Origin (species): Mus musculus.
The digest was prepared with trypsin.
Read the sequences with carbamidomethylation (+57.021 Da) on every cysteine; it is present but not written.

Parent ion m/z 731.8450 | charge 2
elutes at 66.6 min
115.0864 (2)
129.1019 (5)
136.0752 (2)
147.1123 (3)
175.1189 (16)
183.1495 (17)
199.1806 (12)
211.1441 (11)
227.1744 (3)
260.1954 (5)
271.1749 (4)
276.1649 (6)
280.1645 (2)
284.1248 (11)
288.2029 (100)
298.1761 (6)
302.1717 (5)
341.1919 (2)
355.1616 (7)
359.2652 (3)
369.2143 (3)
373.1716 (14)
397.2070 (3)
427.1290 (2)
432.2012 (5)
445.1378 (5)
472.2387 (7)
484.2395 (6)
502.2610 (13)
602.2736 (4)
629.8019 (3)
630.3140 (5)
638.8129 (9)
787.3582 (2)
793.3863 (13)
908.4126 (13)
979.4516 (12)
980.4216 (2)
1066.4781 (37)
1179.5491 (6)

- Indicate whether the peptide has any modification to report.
  No modifications to list.

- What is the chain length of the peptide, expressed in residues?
  Peptide length = 13 residues.

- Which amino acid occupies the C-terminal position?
  Residue: arginine (R).

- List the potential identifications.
  1. ADPLSADYQPETR (high)

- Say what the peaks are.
  175.1189 → y1
276.1649 → y2
502.2610 → y4
630.3140 → y5
793.3863 → y6
908.4126 → y7
979.4516 → y8
1066.4781 → y9
1179.5491 → y10
638.8129 → y11^2
284.1248 → b3
397.2070 → b4
484.2395 → b5
629.8019 → y11-18^2
369.2143 → a4
183.1495 → int. PL-28
211.1441 → int. PL
280.1645 → int. PLS-18
298.1761 → int. PLS
355.1616 → int. QPE
136.0752 → imm(Y)